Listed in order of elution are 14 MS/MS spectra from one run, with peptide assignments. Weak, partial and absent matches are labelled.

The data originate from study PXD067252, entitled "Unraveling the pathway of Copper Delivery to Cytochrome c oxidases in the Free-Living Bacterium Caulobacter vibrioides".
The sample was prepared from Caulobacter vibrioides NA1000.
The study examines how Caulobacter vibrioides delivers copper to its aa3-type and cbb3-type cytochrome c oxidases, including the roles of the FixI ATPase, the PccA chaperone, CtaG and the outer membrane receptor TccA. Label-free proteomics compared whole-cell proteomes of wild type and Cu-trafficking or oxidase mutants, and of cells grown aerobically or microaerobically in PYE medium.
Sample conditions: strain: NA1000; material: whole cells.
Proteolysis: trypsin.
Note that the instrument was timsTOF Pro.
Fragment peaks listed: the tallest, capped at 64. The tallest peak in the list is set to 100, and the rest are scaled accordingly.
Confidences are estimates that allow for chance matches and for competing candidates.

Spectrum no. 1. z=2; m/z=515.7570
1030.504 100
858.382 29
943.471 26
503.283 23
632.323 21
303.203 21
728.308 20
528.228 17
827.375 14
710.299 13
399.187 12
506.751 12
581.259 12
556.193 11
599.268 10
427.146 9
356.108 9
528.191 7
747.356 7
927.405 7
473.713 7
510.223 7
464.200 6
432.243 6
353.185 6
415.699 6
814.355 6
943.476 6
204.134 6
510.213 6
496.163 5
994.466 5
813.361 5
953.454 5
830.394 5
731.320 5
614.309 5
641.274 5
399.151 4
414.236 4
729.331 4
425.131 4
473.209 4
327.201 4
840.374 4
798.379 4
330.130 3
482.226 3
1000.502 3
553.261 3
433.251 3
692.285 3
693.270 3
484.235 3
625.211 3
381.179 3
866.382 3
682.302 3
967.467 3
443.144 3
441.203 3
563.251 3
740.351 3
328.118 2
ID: SIT[-18.0106]DEAEVGK
Confidence: 75%
Also possible: SITD[-18.0106]EAEVGK (10%)
Localization is not certain.
Species: Caulobacter vibrioides
Matched peaks, taking the likeliest candidate: y2 = 204.13; y3 = 303.20; internal-EAE = 330.13; b4-H2O = 381.18; internal-T[-18.0106]DEA = 399.15; b4 = 399.19; y4-H2O = 414.24; y8++ = 415.70; y4 = 432.24; y5 = 503.28; p-H2O++ = 506.75; b5-H2O = 510.22; b5 = 528.23; b6-H2O = 581.26; b6 = 599.27; y6-H2O = 614.31; y6 = 632.32; b7-H2O = 710.30; b7 = 728.31; y7-H2O = 729.33; y7 = 747.36; y8-NH3 = 813.36; b8 = 827.38; y8 = 830.39; b9-H2O = 866.38; y9 = 943.47; p = 1030.50

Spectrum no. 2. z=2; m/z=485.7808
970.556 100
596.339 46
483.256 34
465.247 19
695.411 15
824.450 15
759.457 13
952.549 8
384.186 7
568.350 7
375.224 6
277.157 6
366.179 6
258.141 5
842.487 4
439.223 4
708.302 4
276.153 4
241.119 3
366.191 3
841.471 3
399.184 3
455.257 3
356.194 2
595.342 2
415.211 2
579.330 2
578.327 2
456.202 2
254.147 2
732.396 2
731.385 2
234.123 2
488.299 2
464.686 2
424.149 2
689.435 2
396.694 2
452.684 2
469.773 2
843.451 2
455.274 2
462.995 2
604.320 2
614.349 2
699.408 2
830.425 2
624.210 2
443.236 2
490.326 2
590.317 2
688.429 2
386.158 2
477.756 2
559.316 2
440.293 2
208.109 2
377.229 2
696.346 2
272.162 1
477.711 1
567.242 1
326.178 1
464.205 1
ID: QT[-18.0106]ATVLVEK
Confidence: 90%
Also possible: none found
Chemical formula: C43H75N11O14 | Explained intensity: 73% | Species: Caulobacter vibrioides
Matched peaks: y2-H2O = 258.14; internal-ATV = 272.16; y2 = 276.15; a4 = 356.19; b4-H2O = 366.18; y3 = 375.22; b4 = 384.19; b5-H2O = 465.25; b5 = 483.26; y4 = 488.30; b6-H2O = 578.33; b6 = 596.34; y6 = 688.43; b7 = 695.41; y7 = 759.46; b8 = 824.45; y8 = 842.49; p = 970.56

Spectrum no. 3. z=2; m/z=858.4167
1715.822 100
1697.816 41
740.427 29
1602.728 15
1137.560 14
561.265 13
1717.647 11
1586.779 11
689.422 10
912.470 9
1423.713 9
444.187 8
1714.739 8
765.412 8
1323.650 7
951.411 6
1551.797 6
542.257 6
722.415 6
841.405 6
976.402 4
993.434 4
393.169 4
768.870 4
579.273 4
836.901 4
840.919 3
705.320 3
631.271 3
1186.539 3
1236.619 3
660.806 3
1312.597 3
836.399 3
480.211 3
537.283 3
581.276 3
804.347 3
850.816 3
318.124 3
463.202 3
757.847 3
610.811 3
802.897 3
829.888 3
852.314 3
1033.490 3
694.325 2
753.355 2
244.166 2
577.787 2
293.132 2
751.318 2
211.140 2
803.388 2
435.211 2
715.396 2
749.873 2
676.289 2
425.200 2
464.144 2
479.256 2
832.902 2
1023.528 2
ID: GAYTSVN[-17.0265]QGDPLANTPK
Confidence: 45%
Also possible: GAYTSVNQ[-17.0265]GDPLANTPK (25%)
Localization is not certain.
Matched peaks, taking the likeliest candidate: y2 = 244.17; b5 = 480.21; b6-H2O = 561.27; b6 = 579.27; b7 = 676.29; y7-H2O = 722.42; y7 = 740.43; b8 = 804.35; y16++ = 829.89; y9 = 912.47; b10 = 976.40; y10-NH3 = 1023.53; y11 = 1137.56; b12 = 1186.54; y12 = 1236.62; y13 = 1323.65; p = 1715.82

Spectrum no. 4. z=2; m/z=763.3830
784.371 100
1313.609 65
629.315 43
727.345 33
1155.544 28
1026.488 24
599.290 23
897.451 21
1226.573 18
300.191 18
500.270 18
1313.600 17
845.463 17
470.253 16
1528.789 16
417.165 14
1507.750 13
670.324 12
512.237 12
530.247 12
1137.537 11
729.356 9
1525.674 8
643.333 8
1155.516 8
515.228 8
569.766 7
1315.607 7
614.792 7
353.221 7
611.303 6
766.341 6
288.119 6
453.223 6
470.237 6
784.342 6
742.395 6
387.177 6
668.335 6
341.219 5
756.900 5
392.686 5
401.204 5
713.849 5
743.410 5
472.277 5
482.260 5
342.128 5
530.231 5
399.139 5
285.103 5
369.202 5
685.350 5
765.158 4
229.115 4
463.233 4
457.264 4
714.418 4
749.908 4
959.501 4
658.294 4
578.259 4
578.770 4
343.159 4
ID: VISAEELGGAETHGR
Confidence: 99%
Also possible: none found
Chemical formula: C63H104N20O24 | Explained intensity: 65% | Species: Caulobacter vibrioides
Matched peaks: internal-SAE = 288.12; b3 = 300.19; b4-H2O = 353.22; y3 = 369.20; y8++ = 392.69; internal-ISAE = 401.20; y4-NH3 = 453.22; y4 = 470.25; a5 = 472.28; b5-H2O = 482.26; b5 = 500.27; y11-NH3++ = 569.77; y5 = 599.29; b6-H2O = 611.30; b6 = 629.32; y6 = 670.32; y14++ = 713.85; y7 = 727.35; b7 = 742.40; y8 = 784.37; y9 = 897.45; y10 = 1026.49; y11-H2O = 1137.54; y11 = 1155.54; y12 = 1226.57; y13 = 1313.61

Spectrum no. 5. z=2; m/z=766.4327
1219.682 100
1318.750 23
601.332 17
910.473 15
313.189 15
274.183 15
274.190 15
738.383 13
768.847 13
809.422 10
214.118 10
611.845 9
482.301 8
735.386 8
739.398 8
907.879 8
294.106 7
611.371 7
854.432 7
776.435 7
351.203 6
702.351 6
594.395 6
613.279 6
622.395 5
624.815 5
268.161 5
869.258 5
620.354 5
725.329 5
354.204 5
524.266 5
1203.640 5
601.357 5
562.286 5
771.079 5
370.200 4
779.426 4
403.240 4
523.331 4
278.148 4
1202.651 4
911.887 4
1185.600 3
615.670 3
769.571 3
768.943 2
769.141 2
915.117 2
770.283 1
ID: NVVPVLTAHPTEVR
Confidence: 99%
Also possible: none found
Chemical formula: C68H114N20O20 | Explained intensity: 55% | Species: Caulobacter vibrioides
Matched peaks: b2 = 214.12; y2 = 274.19; b3 = 313.19; internal-PVLTA = 482.30; a6 = 594.40; y5 = 601.33; b6 = 622.40; y6 = 738.38; y7 = 809.42; y8 = 910.47; y11-NH3 = 1202.65; y11 = 1219.68; y12 = 1318.75

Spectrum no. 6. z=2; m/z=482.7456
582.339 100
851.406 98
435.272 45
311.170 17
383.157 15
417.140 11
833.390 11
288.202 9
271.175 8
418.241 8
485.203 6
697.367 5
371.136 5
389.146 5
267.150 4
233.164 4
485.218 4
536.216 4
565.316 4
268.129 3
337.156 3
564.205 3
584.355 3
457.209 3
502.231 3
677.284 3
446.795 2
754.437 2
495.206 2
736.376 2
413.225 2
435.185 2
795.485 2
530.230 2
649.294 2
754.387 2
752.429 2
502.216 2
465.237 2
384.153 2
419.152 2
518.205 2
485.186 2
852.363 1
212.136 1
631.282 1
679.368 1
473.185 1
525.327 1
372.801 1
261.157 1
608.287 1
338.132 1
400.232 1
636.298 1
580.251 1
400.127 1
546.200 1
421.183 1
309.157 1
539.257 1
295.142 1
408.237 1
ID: LD[-18.0106]GDFFLR
Confidence: 90%
Also possible: none found
Chemical formula: C46H65N11O12 | Explained intensity: 75% | Species: Caulobacter vibrioides
Matched peaks: internal-FF-CO = 267.15; b3 = 268.13; y2-NH3 = 271.18; y2 = 288.20; internal-FF = 295.14; b4 = 383.16; internal-D[-18.0106]GDF = 417.14; y3-NH3 = 418.24; y3 = 435.27; a5 = 502.23; b5 = 530.23; y4-NH3 = 565.32; y4 = 582.34; y5 = 697.37; y6-H2O = 736.38; y6 = 754.39; y7-H2O = 833.39; y7 = 851.41

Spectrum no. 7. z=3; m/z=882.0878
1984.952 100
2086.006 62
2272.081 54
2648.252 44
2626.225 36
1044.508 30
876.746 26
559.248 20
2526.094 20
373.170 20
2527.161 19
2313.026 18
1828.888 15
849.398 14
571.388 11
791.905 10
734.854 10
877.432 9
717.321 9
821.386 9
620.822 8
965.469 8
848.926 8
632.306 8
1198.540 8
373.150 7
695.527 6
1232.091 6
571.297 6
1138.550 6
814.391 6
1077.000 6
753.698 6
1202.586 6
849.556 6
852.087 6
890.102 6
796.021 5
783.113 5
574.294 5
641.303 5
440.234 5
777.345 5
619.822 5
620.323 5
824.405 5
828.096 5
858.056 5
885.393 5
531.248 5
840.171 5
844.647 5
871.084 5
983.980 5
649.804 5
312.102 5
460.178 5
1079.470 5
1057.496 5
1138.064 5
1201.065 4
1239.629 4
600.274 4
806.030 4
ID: VSGEWTGTMNLTEPHC[+57.0215]GTDLGLLR
Confidence: 90%
Also possible: none found
Chemical formula: C112H178N32O38S2 | Explained intensity: 43% | Species: Caulobacter vibrioides
Matched peaks: internal-GEW = 373.15; b4 = 373.17; b5 = 559.25; y10++ = 571.30; y5 = 571.39; y11++ = 619.82; y11++ M+1 = 620.32; b7 = 717.32; y13++ = 734.85; y18-H2O++ = 983.98; y21++ = 1201.07; y18 = 1984.95; y19 = 2086.01; y20 = 2272.08; y23-H2O = 2527.16

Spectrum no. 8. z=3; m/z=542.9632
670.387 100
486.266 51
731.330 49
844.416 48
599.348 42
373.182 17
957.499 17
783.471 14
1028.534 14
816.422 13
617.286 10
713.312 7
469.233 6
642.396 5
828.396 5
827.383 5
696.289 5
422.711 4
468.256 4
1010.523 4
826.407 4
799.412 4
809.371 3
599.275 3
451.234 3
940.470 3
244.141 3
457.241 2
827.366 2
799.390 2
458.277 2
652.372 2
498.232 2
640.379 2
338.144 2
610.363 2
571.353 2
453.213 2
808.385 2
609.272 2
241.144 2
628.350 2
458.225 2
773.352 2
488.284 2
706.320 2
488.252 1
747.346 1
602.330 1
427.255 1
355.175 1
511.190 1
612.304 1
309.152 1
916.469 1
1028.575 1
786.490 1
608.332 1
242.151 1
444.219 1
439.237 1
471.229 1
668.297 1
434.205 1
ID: KGNTSENLIALLES[-18.0106]R
Confidence: 80%
Also possible: KGNTSENLIALLE[-18.0106]SR (10%)
Localization is not certain.
Species: Caulobacter vibrioides
Matched peaks, taking the likeliest candidate: y2 = 244.14; y3-H2O = 355.18; y3 = 373.18; b8++ = 422.71; internal-ALLE = 427.26; y4-H2O = 468.26; y4 = 486.27; b6-H2O = 599.28; y5 = 599.35; b6 = 617.29; y6-H2O = 652.37; y6 = 670.39; b7 = 731.33; y7 = 783.47; a8 = 816.42; b8-H2O = 826.41; b8-NH3 = 827.38; b8 = 844.42; b9-NH3 = 940.47; b9 = 957.50; b10-H2O = 1010.52; b10 = 1028.53

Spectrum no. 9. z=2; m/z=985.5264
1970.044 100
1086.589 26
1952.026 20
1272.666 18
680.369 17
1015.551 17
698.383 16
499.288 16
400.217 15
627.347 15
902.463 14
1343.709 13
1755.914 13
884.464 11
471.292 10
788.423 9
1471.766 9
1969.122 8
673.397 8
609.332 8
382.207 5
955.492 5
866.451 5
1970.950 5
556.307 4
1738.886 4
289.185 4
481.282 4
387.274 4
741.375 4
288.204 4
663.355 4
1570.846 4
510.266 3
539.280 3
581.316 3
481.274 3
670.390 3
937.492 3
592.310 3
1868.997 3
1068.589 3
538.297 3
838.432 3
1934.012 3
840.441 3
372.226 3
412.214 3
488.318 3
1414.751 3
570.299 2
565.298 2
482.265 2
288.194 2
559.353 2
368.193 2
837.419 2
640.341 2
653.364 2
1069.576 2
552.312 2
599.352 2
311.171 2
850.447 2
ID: TLGQVGAAWALNDNATVLR
Confidence: 99%
Also possible: none found
Chemical formula: C86H140N26O27 | Explained intensity: 83% | Species: Caulobacter vibrioides
Matched peaks: y2 = 288.20; a4 = 372.23; b4-H2O = 382.21; y3 = 387.27; b4 = 400.22; y4-NH3 = 471.29; b5-H2O = 481.27; b5-NH3 = 482.27; y4 = 488.32; b5 = 499.29; b6-H2O = 538.30; b6-NH3 = 539.28; b6 = 556.31; y5 = 559.35; a7 = 599.35; b7-H2O = 609.33; b7 = 627.35; y12-H2O++ = 663.36; a8 = 670.39; y6 = 673.40; b8-H2O = 680.37; b8 = 698.38; y7 = 788.42; b9-H2O = 866.45; b9 = 884.46; y8 = 902.46; b10-H2O = 937.49; b10 = 955.49; y9 = 1015.55; b11 = 1068.59; y10-NH3 = 1069.58; y10 = 1086.59; y11 = 1272.67; y12 = 1343.71; y13 = 1414.75; y14 = 1471.77; y15 = 1570.85; y17-NH3 = 1738.89; y17 = 1755.91; y18 = 1869.00; p = 1970.04

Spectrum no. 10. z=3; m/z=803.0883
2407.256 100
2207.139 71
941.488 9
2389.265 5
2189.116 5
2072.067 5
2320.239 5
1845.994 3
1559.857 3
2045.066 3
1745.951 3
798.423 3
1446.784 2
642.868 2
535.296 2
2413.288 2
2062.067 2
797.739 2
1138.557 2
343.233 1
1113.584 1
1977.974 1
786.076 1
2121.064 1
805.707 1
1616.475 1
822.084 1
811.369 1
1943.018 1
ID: SLYTNT[-18.0106]WLYTIKPDDISAPVK
Confidence: 20%
Also possible: SLYT[-18.0106]NTWLYTIKPDDISAPVK (10%); S[-18.0106]LYTNTWLYTIKPDDISAPVK (5%)
Localization is not certain.
Matched peaks, taking the likeliest candidate: y3 = 343.23; y10++ = 535.30; y9 = 941.49; y13 = 1446.78; y14 = 1559.86; y15 = 1745.95; y17 = 1943.02; y19-H2O = 2189.12; y19 = 2207.14; y20 = 2320.24; p = 2407.26

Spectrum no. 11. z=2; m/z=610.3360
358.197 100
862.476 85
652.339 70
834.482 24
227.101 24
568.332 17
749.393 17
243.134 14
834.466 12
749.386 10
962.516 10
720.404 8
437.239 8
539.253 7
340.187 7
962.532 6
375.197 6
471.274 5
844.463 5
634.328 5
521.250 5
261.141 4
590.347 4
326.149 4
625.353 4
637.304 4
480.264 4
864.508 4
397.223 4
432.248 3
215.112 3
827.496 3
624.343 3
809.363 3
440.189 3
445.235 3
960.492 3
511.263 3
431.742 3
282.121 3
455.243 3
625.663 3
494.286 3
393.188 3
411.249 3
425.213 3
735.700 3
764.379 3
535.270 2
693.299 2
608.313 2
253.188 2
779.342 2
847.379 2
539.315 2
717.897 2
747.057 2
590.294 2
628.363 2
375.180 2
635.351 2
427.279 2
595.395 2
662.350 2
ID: HSTVGGLPLPEL
Confidence: 99%
Also possible: none found
Chemical formula: C55H90N14O17 | Explained intensity: 75% | Species: Caulobacter vibrioides
Matched peaks: internal-PE = 227.10; y2-H2O = 243.13; y2 = 261.14; b3 = 326.15; y3-H2O = 340.19; y3 = 358.20; b8++ = 375.20; b4 = 425.21; b9++ = 431.74; internal-PLPE = 437.24; y4 = 471.27; b10++ = 480.26; a6 = 511.26; b6-H2O = 521.25; b6 = 539.25; y5 = 568.33; a7 = 624.34; b7-H2O = 634.33; b7 = 652.34; b8 = 749.39; a9 = 834.48; b9-H2O = 844.46; b9 = 862.48

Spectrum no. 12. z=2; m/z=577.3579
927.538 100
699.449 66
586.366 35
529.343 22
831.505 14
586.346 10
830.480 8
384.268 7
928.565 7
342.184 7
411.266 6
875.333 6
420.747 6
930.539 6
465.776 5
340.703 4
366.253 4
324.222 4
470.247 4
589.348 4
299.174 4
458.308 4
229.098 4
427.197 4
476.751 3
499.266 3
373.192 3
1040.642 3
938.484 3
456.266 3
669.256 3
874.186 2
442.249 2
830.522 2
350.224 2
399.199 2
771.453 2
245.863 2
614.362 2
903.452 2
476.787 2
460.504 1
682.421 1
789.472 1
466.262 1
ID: LIPMLGAGILR
Confidence: 99%
Also possible: none found
Chemical formula: C53H96N14O12S | Explained intensity: 66% | Species: Caulobacter vibrioides
Matched peaks: internal-PM = 229.10; b3 = 324.22; internal-IPM = 342.18; y7++ = 350.22; y4 = 458.31; y5 = 529.34; y6 = 586.37; y7-NH3 = 682.42; y7 = 699.45; y8 = 830.48; y9 = 927.54; y10 = 1040.64

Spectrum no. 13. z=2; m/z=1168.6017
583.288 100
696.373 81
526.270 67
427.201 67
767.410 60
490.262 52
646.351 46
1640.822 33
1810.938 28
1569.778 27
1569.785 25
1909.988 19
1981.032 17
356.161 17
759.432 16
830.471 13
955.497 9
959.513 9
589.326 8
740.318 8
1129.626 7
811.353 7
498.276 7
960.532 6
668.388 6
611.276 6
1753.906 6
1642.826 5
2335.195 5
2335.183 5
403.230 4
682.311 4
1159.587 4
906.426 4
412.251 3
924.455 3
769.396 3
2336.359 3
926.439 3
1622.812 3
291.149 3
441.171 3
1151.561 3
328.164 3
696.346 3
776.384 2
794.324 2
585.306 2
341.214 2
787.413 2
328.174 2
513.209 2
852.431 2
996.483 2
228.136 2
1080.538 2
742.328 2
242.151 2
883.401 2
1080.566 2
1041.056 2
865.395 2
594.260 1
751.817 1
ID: C[+39.9949]IVAVGIAPNNDGLEALGVSLDR
Confidence: 70%
Also possible: none found
Matched peaks: internal-AVG = 228.14; internal-GIA = 242.15; a3 = 328.16; b3 = 356.16; y3 = 403.23; b4 = 427.20; internal-PNND = 441.17; y4 = 490.26; a5 = 498.28; b5 = 526.27; b6 = 583.29; y5 = 589.33; internal-PNNDGL = 611.28; y6 = 646.35; b7 = 696.37; y7 = 759.43; b8 = 767.41; y15-H2O++ = 776.38; y8 = 830.47; y19++ = 955.50; y9 = 959.51; y11 = 1129.63; p-H2O++ = 1159.59; y15 = 1569.79; y16-H2O = 1622.81; y16 = 1640.82; y17 = 1753.91; y18 = 1810.94; y19 = 1909.99; y20 = 1981.03

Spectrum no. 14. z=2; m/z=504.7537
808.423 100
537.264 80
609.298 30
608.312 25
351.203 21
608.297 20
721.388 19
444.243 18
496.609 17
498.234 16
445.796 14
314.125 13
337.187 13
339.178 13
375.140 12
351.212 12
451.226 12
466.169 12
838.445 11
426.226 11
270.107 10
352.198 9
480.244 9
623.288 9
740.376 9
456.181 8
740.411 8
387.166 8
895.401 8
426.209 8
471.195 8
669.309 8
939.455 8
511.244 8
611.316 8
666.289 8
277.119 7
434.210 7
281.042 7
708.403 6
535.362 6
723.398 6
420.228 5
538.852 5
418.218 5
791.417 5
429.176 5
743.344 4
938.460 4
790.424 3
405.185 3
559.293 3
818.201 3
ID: AESLAGEFGK
Confidence: 99%
Also possible: none found
Chemical formula: C44H69N11O16 | Explained intensity: 41% | Species: Caulobacter vibrioides
Matched peaks: b3-H2O = 270.11; internal-EF = 277.12; y3 = 351.20; y7-H2O++ = 352.20; y4 = 480.24; b6-H2O = 511.24; y5 = 537.26; y6 = 608.30; y7 = 721.39; y8 = 808.42